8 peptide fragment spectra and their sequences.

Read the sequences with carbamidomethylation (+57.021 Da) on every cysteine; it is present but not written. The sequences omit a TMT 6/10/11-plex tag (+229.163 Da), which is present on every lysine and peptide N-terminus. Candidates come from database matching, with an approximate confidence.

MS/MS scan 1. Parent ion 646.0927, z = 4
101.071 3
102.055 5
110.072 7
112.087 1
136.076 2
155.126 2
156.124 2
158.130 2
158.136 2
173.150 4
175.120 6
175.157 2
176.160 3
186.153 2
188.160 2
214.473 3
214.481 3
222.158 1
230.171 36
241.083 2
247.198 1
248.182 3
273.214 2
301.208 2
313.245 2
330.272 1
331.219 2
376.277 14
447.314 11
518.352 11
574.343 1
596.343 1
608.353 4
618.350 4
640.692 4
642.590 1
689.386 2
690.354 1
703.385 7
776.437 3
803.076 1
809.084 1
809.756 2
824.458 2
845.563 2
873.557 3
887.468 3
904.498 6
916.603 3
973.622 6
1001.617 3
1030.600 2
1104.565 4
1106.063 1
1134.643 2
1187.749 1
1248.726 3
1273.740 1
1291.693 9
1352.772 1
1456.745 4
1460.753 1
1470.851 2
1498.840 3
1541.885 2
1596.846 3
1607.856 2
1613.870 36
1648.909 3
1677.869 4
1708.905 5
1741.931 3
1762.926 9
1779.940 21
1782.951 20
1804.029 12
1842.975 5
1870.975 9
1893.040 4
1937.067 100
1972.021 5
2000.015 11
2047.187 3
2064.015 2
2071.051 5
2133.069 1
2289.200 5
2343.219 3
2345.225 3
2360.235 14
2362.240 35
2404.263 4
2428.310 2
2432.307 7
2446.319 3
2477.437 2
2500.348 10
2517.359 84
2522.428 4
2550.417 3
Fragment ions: 101.071 [imm. Q]; 102.055 [imm. E]; 112.087 [imm. R-NH3]; 230.171 [tag ion]; 273.214 [a1]; 301.208 [b1]; 376.277 [y1]; 447.314 [y2]; 518.352 [y3]; 776.437 [y5]; 845.563 [a4]; 873.557 [b4]; 887.468 [y6-NH3]; 904.498 [y6]; 973.622 [a5]; 1001.617 [b5]; 1498.840 [b9-CH4SO]; 1613.870 [b10-CH4SO]; 1677.869 [b10]; 1741.931 [b11-CH4SO]; 1870.975 [b12-CH4SO]; 2000.015 [b13-CH4SO]; 2064.015 [b13]; 2071.051 [b14-CH4SO]
Candidate: ATNKQM[Oxidation]REEDQEEAAK
Est. probability: 0.90
Formula: C98[13C]12H184N27[15N]3O38S
Theoretical neutral mass: 2580.3422 Da
Error: -0.2 ppm
Cleavages seen: 8 of 15

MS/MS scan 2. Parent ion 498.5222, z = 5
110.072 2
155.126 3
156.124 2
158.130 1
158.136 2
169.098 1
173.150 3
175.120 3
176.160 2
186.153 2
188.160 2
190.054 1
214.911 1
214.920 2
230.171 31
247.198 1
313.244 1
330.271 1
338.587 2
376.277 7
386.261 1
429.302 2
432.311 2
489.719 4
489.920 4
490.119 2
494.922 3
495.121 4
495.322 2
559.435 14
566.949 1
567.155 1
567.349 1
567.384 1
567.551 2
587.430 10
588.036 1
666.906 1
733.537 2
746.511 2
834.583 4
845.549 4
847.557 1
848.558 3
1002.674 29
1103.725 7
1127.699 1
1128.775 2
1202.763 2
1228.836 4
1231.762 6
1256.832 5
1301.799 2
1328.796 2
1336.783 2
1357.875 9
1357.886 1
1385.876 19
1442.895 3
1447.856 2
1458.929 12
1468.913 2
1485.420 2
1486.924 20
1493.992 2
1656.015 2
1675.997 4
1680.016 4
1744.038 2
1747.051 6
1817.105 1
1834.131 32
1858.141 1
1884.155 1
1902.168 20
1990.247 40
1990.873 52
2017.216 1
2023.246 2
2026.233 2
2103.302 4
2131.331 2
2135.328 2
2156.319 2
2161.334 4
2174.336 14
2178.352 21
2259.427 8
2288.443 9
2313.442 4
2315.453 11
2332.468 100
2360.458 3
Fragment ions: 230.171 [tag ion]; 376.277 [y1]; 494.922 [p-H2O^5]; 495.121 [p-NH3^5]; 495.322 [p-NH3^5 isotope]; 559.435 [a1]; 587.430 [b1]; 733.537 [y2]; 834.583 [y3]; 1002.674 [y5]; 1103.725 [y6]; 1128.775 [b4]; 1228.836 [a5]; 1256.832 [b5]; 1357.886 [a6]; 1385.876 [b6]; 1447.856 [y9]; 1458.929 [a7]; 1468.913 [b7-H2O]; 1486.924 [b7]; 1884.155 [y11-H2O]; 1902.168 [y11]
Candidate: KPKSQETPATKK
Est. probability: 0.99
Formula: C98[13C]20H203N22[15N]5O29
Theoretical neutral mass: 2487.5763 Da
Error: -0.7 ppm
Cleavages seen: 9 of 11

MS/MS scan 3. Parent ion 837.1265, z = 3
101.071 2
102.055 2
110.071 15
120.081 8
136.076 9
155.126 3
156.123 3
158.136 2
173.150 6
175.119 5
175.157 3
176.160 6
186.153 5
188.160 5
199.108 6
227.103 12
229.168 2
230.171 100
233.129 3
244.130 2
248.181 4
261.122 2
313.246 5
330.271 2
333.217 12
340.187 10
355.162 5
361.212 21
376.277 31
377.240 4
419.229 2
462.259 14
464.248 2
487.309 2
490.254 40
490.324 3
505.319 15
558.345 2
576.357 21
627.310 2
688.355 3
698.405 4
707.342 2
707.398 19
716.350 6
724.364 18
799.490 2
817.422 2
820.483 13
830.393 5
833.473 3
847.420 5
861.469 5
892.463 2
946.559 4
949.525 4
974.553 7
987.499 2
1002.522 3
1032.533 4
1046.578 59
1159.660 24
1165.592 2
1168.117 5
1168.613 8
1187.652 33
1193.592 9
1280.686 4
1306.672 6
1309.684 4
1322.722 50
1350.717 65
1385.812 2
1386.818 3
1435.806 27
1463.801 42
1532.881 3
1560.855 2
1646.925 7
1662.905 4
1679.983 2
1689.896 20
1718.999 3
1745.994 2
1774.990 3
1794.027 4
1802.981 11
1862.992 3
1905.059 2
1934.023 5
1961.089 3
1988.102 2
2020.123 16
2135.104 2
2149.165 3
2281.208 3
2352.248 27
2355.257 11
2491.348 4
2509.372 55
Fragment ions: 102.055 [imm. E]; 136.076 [imm. Y]; 199.108 [int EP-CO]; 227.103 [int EP]; 230.171 [tag ion]; 333.217 [a1]; 340.187 [int LPE]; 361.212 [b1]; 376.277 [y1]; 462.259 [a2]; 487.309 [y2-H2O]; 490.254 [b2]; 505.319 [y2]; 558.345 [y3-H2O]; 576.357 [y3]; 688.355 [a4]; 698.405 [int PENK]; 707.398 [y4]; 716.350 [b4]; 820.483 [y5]; 830.393 [b5]; 861.469 [int PENKY]; 949.525 [y6]; 974.553 [int PENKYL]; 1046.578 [y7]; 1159.660 [y8]; 1187.652 [b6]; 1322.722 [y9]; 1350.717 [b7]; 1435.806 [a8]; 1463.801 [b8]; 1560.855 [b9]; 1679.983 [y10]; 1689.896 [b10]; 1774.990 [a11]; 1794.027 [y11]; 1802.981 [b11]; 1905.059 [y12-H2O]; 1934.023 [b12]; 2020.123 [y13]; 2149.165 [y14]; 2509.372 [p]
Candidate: MEPENKYLPELMAEK
Est. probability: 0.99
Formula: C104[13C]12H188N21[15N]3O32S2
Theoretical neutral mass: 2508.3577 Da
Error: +0.0 ppm
Cleavages seen: 13 of 14

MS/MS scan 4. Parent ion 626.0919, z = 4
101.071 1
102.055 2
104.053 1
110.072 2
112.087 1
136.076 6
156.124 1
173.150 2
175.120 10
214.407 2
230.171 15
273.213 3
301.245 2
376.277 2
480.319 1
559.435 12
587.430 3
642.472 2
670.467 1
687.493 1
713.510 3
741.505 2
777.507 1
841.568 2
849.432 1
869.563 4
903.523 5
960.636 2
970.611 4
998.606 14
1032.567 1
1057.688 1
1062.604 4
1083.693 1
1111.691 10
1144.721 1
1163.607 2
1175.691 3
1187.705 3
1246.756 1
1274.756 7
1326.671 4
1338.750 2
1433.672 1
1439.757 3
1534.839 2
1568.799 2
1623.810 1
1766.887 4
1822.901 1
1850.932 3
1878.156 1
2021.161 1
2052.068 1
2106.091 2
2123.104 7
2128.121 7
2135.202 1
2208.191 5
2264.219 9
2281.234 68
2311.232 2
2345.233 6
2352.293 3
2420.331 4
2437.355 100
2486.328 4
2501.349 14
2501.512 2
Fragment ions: 101.071 [imm. Q]; 102.055 [imm. E]; 104.053 [imm. M]; 112.087 [imm. R-NH3]; 136.076 [imm. Y]; 175.120 [y1]; 230.171 [tag ion]; 559.435 [a1]; 587.430 [b1]; 670.467 [b2-CH4SO]; 741.505 [b3-CH4SO]; 777.507 [a3]; 869.563 [b4-CH4SO]; 903.523 [y5]; 998.606 [b5-CH4SO]; 1032.567 [y6]; 1062.604 [b5]; 1111.691 [b6-CH4SO]; 1163.607 [y7]; 1175.691 [b6]; 1274.756 [b7-CH4SO]; 1326.671 [y8]; 1338.750 [b7]; 1439.757 [y9]; 1534.839 [b9-CH4SO]; 1568.799 [y10]; 1850.932 [y13-CH4SO]; 2501.349 [p]
Candidate: KM[Oxidation]AQELYMEQKNER
Est. probability: 0.90
Formula: C99[13C]12H184N25[15N]3O32S2
Theoretical neutral mass: 2500.3387 Da
Error: -0.1 ppm
Cleavages seen: 8 of 13

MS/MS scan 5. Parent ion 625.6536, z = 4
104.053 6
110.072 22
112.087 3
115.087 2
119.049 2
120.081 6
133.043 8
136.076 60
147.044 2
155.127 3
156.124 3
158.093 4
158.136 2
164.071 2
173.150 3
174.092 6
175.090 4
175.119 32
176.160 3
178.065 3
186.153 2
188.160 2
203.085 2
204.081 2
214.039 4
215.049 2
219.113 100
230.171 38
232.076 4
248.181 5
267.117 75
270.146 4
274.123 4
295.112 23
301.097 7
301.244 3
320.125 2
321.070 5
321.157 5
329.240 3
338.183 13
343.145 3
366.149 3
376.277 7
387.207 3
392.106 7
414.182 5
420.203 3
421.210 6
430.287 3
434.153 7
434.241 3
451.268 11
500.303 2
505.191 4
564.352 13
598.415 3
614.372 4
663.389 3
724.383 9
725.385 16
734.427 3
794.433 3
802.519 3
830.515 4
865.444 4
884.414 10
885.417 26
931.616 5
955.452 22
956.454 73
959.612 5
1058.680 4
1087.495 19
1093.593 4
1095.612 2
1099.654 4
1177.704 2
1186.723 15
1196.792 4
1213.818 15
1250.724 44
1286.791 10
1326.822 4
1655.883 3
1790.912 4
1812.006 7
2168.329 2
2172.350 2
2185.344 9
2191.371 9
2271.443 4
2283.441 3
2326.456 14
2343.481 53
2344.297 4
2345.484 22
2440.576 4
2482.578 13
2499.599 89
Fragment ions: 112.087 [imm. R-NH3]; 158.093 [y1-NH3]; 175.119 [y1]; 230.171 [tag ion]; 301.244 [a1]; 329.240 [b1]; 931.616 [a4]; 959.612 [b4]; 1058.680 [b5]; 1196.792 [y6-NH3]; 1213.818 [y6]; 1286.791 [b7]; 2499.599 [p]
Candidate: VKSWVIDQKKPVR
Est. probability: 0.90
Formula: C105[13C]16H203N25[15N]4O26
Theoretical neutral mass: 2498.5872 Da
Error: -0.8 ppm
Cleavages seen: 5 of 12

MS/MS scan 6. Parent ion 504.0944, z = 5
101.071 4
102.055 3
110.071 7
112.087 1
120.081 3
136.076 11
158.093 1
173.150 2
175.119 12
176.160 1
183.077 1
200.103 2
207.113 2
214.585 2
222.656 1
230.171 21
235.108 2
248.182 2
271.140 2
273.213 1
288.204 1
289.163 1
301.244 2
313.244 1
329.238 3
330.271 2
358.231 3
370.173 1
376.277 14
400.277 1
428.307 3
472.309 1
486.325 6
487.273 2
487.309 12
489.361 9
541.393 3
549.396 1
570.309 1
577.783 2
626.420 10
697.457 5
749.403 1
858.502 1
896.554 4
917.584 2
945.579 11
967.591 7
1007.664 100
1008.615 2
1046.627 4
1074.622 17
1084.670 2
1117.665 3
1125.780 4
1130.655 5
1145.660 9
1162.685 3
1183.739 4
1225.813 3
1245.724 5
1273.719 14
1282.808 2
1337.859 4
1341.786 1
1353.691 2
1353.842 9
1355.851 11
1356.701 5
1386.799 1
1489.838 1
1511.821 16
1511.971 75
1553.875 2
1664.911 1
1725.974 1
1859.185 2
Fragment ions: 101.071 [imm. Q]; 102.055 [imm. E]; 110.071 [imm. H]; 136.076 [imm. Y]; 230.171 [tag ion]; 271.140 [int AAQ]; 358.231 [b1]; 376.277 [y1]; 487.273 [b2]; 489.361 [y2]; 570.309 [b3-H2O]; 626.420 [y3]; 697.457 [y4]; 896.554 [y6]; 917.584 [a4]; 945.579 [b4]; 967.591 [y7]; 1046.627 [a5]; 1074.622 [b5]; 1117.665 [a6]; 1130.655 [y8]; 1145.660 [b6]; 1245.724 [a7]; 1273.719 [b7]; 1386.799 [b8]; 1553.875 [y12-H2O]
Candidate: QETKEAQLYAAQAHLK
Est. probability: 0.99
Formula: C104[13C]12H189N26[15N]3O32
Theoretical neutral mass: 2515.4367 Da
Error: -0.4 ppm
Cleavages seen: 13 of 15

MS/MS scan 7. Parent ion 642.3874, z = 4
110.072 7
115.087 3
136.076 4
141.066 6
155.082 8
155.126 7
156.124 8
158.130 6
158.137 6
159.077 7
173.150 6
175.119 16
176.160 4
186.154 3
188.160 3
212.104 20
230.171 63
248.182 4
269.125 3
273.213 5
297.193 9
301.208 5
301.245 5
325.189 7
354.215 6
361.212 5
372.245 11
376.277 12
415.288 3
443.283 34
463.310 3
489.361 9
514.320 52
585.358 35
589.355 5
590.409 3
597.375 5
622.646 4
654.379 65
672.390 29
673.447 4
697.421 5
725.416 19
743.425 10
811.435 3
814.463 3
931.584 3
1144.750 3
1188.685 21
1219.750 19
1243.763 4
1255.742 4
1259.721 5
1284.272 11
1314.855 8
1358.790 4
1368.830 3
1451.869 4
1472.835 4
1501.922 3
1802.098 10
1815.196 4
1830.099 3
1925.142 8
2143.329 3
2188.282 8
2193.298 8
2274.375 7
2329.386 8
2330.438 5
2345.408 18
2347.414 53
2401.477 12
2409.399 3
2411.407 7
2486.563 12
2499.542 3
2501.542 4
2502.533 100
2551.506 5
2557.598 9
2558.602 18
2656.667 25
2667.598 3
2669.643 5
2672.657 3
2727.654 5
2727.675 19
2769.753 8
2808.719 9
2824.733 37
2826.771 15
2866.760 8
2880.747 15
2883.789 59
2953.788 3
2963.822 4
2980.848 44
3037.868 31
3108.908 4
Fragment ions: 230.171 [tag ion]; 361.212 [b1]; 376.277 [y1]; 489.361 [y2]; 590.409 [y3]; 673.447 [y4-CH4SO]; 931.584 [b4]; 1144.750 [y6-CH4SO]; 1188.685 [b7]; 1259.721 [b8]; 1314.855 [y8-CH4SO]; 1358.790 [b9]; 1472.835 [b10]; 1802.098 [a11]; 1830.099 [b11]
Candidate: MVNKAADAVNKM[Oxidation]TIK
Est. probability: 0.90
Formula: C101[13C]16H204N24[15N]4O30S2
Theoretical neutral mass: 2565.5158 Da
Error: +1.8 ppm
Cleavages seen: 10 of 14

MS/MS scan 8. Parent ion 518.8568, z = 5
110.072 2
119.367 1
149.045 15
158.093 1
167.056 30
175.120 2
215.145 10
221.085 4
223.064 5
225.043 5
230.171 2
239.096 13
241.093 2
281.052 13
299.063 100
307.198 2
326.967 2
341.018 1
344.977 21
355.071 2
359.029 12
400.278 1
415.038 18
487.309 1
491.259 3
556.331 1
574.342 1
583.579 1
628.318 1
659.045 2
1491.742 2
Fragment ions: 110.072 [imm. H]; 158.093 [y1-NH3]; 175.120 [y1]; 230.171 [tag ion]; 400.278 [b2]; 487.309 [b3]; 491.259 [y5]; 556.331 [b4-H2O]; 574.342 [b4]; 628.318 [y6]
Candidate: GLSSAGGGSPHREDAQPEHSASAR
Est. probability: 0.90
Formula: C102[13C]4H169N36[15N]O39
Theoretical neutral mass: 2589.2483 Da
Error: -0.3 ppm
Cleavages seen: 6 of 23

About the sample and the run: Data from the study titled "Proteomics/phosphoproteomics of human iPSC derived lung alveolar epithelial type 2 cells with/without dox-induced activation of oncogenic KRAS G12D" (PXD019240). Sample origin: Homo sapiens. The digest was prepared with trypsin. Note that the instrument was Q Exactive HF-X. Multiply charged fragments may be listed at their singly charged m/z, since the data were charge-deconvoluted.